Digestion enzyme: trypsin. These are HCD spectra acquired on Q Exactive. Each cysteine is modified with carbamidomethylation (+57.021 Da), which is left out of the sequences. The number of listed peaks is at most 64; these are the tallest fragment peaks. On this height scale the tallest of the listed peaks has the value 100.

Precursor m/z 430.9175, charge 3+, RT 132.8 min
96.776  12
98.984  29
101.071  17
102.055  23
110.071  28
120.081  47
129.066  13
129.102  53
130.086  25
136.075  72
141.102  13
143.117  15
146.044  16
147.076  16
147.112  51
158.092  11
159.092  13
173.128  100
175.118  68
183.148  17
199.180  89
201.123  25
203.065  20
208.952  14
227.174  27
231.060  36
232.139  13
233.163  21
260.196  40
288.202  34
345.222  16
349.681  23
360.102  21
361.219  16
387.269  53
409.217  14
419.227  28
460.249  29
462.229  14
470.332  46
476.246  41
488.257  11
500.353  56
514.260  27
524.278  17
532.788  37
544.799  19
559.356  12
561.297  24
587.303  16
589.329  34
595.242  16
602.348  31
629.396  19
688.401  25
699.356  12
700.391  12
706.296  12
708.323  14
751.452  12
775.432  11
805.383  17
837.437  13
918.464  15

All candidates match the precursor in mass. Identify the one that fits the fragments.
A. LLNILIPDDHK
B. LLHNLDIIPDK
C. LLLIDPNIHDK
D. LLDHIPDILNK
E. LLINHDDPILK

E
Number of matched b and y ions: 6 for A, 5 for B, 5 for C, 5 for D and 11 for E.

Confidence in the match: almost certain
Matched peaks: 110.07 [H immonium] | 129.10 [y1-H2O] | 130.09 [y1-NH3] | 147.11 [y1] | 199.18 [a2] | 227.17 [b2] | 260.20 [y2] | 419.23 [y7 2+] | 470.33 [y4] | 476.25 [y8 2+] | 524.28 [y9-NH3 2+] | 532.79 [y9 2+] | 589.33 [y10 2+] | 700.39 [y6] | 837.44 [y7] | 918.46 [b8]